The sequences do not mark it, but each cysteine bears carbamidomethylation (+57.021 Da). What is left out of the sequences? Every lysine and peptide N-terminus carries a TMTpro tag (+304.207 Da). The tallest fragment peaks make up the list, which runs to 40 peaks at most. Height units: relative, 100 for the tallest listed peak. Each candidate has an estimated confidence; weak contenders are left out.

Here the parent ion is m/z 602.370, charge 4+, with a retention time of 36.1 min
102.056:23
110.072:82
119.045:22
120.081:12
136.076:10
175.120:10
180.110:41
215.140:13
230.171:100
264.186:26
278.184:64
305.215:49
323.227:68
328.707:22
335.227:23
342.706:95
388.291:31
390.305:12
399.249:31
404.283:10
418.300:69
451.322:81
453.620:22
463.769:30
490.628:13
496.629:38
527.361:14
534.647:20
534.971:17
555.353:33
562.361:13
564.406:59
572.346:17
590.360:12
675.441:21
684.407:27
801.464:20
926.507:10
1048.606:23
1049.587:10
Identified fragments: 451.322 (y1 +K), 564.406 (y2 +L), 418.300 (b1 +L), 555.353 (b2 +H), 278.184 (b2++), 684.407 (b3 +E), 342.706 (b3++), 399.249 (b4++ +L), 463.769 (b5++ +E), 453.620 (b6+++ +K), 496.629 (b7+++ +E), 801.464 (b8++ +N), 534.647 (b8+++), 572.346 (b9+++ +L), 675.441 (y3-NH3), 390.305 (a1), 527.361 (a2), 102.056 (Imm-E), 110.072 (Imm-H), 305.215 (tag ion)
Call: LHELEKENLQLK [0.99]
Intensity explained: 62%
Cleavages seen: 11 of 11
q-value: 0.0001
Source protein: Girdin (Ccdc88a, Q5SNZ0)
Residues: 377-388
Measured neutral mass: 2405.451 Da
Order not fixed by the main ion series: none

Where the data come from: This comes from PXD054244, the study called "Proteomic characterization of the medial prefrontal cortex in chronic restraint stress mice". Species sampled: Mus musculus. Sample conditions: material: medial prefrontal cortex. The protease here was trypsin. For these measurements the instrument was Orbitrap Fusion Lumos.